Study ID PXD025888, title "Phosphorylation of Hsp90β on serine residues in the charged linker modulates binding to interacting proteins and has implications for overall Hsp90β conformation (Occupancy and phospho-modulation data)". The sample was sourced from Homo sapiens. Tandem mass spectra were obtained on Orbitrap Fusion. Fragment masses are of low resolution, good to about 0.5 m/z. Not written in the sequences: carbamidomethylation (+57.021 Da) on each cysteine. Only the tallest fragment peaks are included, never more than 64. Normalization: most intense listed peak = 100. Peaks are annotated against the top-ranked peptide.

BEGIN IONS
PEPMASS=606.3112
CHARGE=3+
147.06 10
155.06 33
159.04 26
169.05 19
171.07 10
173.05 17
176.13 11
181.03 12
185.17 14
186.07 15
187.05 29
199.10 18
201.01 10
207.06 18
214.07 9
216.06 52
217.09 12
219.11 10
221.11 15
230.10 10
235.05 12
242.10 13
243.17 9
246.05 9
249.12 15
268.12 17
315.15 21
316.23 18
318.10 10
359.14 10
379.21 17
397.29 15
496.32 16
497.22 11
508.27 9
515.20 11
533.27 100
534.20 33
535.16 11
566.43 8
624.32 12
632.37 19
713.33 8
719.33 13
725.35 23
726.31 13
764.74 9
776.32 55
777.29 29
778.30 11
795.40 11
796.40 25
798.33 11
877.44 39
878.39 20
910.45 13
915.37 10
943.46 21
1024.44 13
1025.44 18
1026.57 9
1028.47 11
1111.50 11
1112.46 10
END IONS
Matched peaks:
ion	m/z
y1	155.06
y2	268.12
y3	397.29
y4	496.32
y5	624.32
y6	725.35
y8	910.45
y9	1025.44
b2	216.06
b3	315.15
y3-H2O	379.21
y3(2+) or b2-NH3	199.10
y6 isotope	726.31
y9 isotope	1026.57
Candidates:
- SQVFSTAADGQTQVEIK[+8.0142], 99%
Theoretical neutral mass: 1815.9094 Da
Species: Homo sapiens
Stretches of unproven order: S1-Q2, F4-A8, G10-Q11